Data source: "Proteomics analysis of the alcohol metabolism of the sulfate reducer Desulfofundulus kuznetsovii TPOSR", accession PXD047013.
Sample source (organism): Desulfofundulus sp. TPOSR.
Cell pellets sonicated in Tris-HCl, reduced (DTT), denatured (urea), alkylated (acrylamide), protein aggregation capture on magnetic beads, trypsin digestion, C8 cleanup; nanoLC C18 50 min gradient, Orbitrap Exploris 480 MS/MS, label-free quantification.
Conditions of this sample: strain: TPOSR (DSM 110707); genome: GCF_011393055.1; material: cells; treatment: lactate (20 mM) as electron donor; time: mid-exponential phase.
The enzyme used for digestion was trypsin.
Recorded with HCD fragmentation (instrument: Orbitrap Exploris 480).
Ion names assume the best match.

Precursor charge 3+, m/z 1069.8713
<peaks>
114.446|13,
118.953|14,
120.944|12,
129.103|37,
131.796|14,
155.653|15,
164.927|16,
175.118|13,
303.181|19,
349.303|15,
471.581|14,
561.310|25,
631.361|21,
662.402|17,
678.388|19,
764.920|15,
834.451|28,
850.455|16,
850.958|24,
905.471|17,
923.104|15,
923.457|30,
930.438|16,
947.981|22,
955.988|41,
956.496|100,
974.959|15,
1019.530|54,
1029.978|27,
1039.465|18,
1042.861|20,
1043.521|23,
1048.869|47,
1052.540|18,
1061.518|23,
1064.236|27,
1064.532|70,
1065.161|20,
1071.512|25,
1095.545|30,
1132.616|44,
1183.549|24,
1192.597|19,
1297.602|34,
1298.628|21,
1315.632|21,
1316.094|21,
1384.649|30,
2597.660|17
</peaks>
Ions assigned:
- 175.118: y1 +R
- 303.181: y3 +AG
- 662.402: y6 +FIV
- 834.451: y8 +GD
- 905.471: y9 +A
- 1019.530: y10 +N
- 1132.616: y11 +I
- 955.988: y17^2+
- 678.388: b6
- 1297.602: b11
- 1061.518: y19-NH3^2+
- 1183.549: y21-NH3^2+
- 561.310: b5-H2O
- 1029.978: b17-NH3^2+
Potential peptides: {"ELAKHVM[Oxidation]EDLDPDFYQKINAGDFIVAGR": 0.90}
Mods: oxidation on M7 | Error: +6.7 ppm | Explained intensity: 31%